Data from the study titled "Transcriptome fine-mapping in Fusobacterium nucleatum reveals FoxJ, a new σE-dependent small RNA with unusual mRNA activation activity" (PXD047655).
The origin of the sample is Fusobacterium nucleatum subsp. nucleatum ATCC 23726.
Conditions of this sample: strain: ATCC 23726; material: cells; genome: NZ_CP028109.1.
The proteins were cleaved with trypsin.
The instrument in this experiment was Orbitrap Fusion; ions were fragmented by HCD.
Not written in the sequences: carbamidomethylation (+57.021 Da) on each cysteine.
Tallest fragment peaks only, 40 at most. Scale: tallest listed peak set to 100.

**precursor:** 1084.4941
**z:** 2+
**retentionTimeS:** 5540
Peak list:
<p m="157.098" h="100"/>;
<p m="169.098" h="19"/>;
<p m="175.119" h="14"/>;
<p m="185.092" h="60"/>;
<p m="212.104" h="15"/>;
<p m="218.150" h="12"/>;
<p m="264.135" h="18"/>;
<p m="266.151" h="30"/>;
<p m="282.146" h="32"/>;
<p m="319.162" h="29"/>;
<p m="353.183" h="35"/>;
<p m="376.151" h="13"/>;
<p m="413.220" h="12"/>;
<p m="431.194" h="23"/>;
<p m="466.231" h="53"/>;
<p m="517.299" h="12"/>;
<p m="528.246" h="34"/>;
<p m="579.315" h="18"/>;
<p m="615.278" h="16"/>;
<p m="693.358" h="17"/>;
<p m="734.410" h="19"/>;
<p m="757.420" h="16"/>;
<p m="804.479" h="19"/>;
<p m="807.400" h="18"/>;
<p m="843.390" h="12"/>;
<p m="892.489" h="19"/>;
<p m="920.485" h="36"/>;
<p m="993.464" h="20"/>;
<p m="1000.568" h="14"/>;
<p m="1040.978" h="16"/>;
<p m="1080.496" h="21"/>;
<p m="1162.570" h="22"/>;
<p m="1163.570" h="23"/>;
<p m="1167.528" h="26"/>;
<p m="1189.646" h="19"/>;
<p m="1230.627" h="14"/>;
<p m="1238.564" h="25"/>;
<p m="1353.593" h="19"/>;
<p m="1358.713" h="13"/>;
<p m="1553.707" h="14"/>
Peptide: SPPAFDSLDASSGENNLFGDK
Confidence in the match: 99%
Mods: none
Explained intensity: 69%
Bond coverage: 15 of 20
Source protein: BD-FAE-like domain-containing protein (HMPREF0397_0259, D5RAM4)
Protein positions: 377-397
Fragment ions: 157.098 [a2], 185.092 [b2], 466.231 [y4], 353.183 [b4], 528.246 [int(PPAFD)], 282.146 [b3], 266.151 [int(PPA)], 319.162 [y3], 1167.528 [y11], 1238.564 [y12], 431.194 [int(PAFD)], 1080.496 [y10], 993.464 [y9], 169.098 [int(PA)], 1353.593 [y13], 264.135 [b3-18], 579.315 [y5], 807.400 [y7], 693.358 [y6], 1040.978 [y20^2+], 615.278 [b6], 1553.707 [y15], 413.220 [int(PPAF)]